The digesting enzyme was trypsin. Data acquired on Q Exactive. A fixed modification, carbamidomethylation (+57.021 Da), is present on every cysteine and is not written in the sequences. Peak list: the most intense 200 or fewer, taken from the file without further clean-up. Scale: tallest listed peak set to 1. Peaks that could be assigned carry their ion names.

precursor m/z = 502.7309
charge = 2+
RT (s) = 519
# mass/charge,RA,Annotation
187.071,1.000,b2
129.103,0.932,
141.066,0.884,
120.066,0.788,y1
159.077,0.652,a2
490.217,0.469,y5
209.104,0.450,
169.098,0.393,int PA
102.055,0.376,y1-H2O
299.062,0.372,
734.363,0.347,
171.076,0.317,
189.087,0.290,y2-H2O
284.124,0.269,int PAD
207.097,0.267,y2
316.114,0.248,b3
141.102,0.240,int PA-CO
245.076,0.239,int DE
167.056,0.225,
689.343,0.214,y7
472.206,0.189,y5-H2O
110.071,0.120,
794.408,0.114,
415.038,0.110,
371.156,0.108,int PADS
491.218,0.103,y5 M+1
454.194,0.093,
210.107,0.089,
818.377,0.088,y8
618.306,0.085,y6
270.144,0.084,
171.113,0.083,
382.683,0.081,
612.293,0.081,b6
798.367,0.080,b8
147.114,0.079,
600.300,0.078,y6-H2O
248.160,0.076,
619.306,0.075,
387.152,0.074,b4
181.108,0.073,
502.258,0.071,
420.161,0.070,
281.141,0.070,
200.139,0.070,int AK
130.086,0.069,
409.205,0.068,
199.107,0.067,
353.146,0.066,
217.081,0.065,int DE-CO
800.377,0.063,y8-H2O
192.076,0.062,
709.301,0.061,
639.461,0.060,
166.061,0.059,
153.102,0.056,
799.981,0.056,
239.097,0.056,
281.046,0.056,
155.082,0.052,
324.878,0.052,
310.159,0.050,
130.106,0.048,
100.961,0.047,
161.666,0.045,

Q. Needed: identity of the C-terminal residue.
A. Threonine (T).

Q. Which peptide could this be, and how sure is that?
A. ADEAKPADST
Match confidence: 99%